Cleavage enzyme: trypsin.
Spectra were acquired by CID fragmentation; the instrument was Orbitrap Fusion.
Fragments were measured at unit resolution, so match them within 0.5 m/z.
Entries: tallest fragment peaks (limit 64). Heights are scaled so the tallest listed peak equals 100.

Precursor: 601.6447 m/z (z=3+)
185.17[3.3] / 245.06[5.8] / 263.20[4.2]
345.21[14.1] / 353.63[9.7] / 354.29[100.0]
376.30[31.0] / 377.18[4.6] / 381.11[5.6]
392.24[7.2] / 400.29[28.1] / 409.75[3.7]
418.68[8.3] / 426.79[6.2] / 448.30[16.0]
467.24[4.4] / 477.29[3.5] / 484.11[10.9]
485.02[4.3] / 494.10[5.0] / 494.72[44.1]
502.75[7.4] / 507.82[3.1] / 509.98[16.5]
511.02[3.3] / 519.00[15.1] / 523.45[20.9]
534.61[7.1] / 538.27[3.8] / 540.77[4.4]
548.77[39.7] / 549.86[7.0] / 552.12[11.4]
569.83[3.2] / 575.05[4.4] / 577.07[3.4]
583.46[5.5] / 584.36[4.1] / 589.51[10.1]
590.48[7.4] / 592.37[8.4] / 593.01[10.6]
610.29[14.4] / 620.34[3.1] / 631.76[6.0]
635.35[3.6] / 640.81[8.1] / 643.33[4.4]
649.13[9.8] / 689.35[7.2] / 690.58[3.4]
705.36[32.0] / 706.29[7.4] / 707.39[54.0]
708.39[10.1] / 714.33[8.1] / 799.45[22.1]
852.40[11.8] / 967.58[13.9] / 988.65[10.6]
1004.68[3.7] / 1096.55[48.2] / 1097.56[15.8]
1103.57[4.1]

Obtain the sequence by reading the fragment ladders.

The precursor's neutral mass is 1801.912 Da, given m/z 601.6447 and charge 3+.

y series, read from the C-terminus, beginning at water plus a proton (19.018):
y1 376.30: +357.28 = K(+229.16)
y2 523.45: +147.15 = F
y3 610.29: +86.84 = S
y4 707.39: +97.10 = P
Final y -> MH+: 1095.53 = a stretch that the mass alone does not identify

b ions, from the N-terminus, starting at a proton (1.007):
b2 448.30: +447.29 = possibly A + F, or A + M(+15.99), or M + S, after taking off the terminal +229.16
b4 705.36: +257.06 = possibly A + W, or C(+57.02) + P, or E + Q, or R + T
b5 852.40: +147.04 = F
b6 967.58: +115.18 = D
b7 1096.55: +128.97 = E

Sequence with mass gaps: [447.29 Da][257.06 Da]FDEPSFK[+229.1629].

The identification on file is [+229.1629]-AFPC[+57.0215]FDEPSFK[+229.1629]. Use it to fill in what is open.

[+229.1629]-AF accounts for the 447.29 gap (calc. 447.268).
PC[+57.0215] accounts for the 257.06 gap (calc. 257.083).
Its calculated mass is 1801.911 Da, and the precursor gives 1801.912.

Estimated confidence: secure, 99%
Explained peaks: 354.29 (y4++), 376.30 (y1), 377.18 (y1 M+1), 409.75 (y5-H2O++), 418.68 (y5++), 426.79 (b5++), 448.30 (b2), 467.24 (y6-H2O++), 484.11 (b6++), 523.45 (y2), 548.77 (b7++), 592.37 (y3-H2O), 610.29 (y3), 640.81 (b9++), 689.35 (y4-H2O), 705.36 (b4), 706.29 (b4 M+1), 707.39 (y4), 708.39 (y4 M+1), 714.33 (b10++), 852.40 (b5), 967.58 (b6), 1096.55 (b7), 1097.56 (b7 M+1)